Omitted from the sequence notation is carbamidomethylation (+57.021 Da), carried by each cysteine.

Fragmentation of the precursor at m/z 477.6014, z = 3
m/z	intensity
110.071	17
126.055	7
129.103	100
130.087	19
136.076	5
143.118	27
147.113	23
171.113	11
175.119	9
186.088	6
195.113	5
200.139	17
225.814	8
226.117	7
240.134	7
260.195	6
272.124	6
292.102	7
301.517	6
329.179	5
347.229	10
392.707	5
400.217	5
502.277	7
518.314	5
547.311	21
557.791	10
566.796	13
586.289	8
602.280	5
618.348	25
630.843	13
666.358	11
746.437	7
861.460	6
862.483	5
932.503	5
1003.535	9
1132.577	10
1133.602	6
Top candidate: VAKEAADKAAESLK
Estimated confidence: very high, 99%
Formula: C61H107N17O22
Calculated mass: 1429.7777 Da
Error: +3.3 ppm
Bond coverage: 12 of 13
Protein: Large ribosomal subunit protein bL12 (rplL, A0ABY6I9Y2)
Residues: 105-118
Species: Streptomyces peucetius
Residues whose order the peaks leave open: A10-E11
Fragment assignments: 129.103 y1-H2O | 143.118 a2 | 618.348 y6 | 147.113 y1 | 547.311 y5 | 130.087 y1-NH3 | 200.139 internal-AK | 566.796 y11^2 | 630.843 y12^2 | 171.113 b2 | 666.358 y13^2 | 347.229 y3 | 1132.577 y11 | 557.791 y11-H2O^2 | 1003.535 y10 | 746.437 y7 | 502.277 y10^2 | 861.460 y8 | 260.195 y2 | 272.124 internal-EAA | 329.179 internal-AKE | 932.503 y9 | 400.217 internal-AKEA

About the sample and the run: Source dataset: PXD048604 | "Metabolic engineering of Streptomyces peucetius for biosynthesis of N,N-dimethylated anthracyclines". Species sampled: Streptomyces peucetius subsp. caesius. Protease for the digest: trypsin. The mass spectrometer used was Q Exactive HF, with HCD as the fragmentation method.